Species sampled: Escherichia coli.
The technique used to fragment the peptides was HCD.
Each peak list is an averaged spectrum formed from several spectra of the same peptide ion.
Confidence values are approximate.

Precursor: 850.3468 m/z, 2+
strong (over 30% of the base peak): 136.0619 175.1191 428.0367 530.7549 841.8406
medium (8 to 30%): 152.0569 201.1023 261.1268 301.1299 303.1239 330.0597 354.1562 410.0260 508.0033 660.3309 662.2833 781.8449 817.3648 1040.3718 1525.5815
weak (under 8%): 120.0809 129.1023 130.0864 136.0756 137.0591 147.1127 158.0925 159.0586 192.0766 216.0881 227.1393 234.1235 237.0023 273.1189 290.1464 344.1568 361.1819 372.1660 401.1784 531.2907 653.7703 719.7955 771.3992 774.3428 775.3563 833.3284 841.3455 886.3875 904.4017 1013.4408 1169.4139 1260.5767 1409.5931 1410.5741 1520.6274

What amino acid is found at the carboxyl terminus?
Arginine, written R.

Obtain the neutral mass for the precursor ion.
(m/z − 1.00728) × 2 = 1698.679 Da.

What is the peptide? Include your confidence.
N[Deamidated]FDN[Deamidated]M[Oxidation]REDEGLADR
Probability correct: 98%

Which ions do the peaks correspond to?
530.7549  y9++
175.1191  y1
841.8406  prec-NH3++
660.3309  y6
1040.3718  b8
1525.5815  b13
841.3455  prec-H2O++
531.2907  y5
904.4017  y8
886.3875  y8-H2O
775.3563  y7
158.0925  y1-NH3
120.0809  imm. F
290.1464  y2
1410.5741  b12
1169.4139  b9
344.1568  y3-NH3
361.1819  y3
401.1784  internal RED
273.1189  y2-NH3